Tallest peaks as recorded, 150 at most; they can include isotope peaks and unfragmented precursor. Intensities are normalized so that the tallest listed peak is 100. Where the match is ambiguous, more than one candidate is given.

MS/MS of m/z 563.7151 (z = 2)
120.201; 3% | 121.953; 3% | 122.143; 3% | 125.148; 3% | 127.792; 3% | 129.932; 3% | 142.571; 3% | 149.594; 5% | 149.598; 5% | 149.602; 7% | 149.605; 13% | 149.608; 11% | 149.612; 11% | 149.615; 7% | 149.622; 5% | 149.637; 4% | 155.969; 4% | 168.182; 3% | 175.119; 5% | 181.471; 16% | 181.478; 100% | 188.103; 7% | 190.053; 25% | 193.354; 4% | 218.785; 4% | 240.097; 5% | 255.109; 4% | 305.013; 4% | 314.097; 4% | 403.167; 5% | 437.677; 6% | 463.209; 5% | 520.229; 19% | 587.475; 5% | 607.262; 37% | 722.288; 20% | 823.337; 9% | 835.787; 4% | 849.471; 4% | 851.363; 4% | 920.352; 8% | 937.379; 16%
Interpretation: [+42.0106]-M[+15.9949]NTDSGGC[+57.0215]AR (99%)
Modified residues: acetylation on the N-terminus, oxidation on M1 and carbamidomethylation on C8; Formula: C40H67N15O19S2; Monoisotopic mass: 1125.4179 Da; Backbone bonds with an ion: 7 of 9; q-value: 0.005
Labelled peaks: 175.119 is y1; 190.053 is b1; 240.097 is b2-CH4SO; 403.167 is y8-H2O++; 463.209 is y4; 520.229 is y5; 607.262 is y6; 722.288 is y7; 823.337 is y8; 920.352 is y9-NH3; 937.379 is y9

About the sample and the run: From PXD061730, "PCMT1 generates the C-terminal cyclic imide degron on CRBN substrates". Organisms in this study: Homo sapiens and Mus musculus. Urea lysis, reduction and alkylation, methanol-chloroform precipitation, Lys-C/trypsin digestion, TMTpro 16-plex labelling, high-pH reverse-phase fractionation into 20 pooled fractions, LC-MS/MS on an Orbitrap Eclipse. Sample conditions: run type: fraction series; material: hippocampus; tmt channels: wild type and Crbn knockout mice (4 each); fraction: 10. The sample was digested using trypsin. Acquisition: HCD on Orbitrap Eclipse.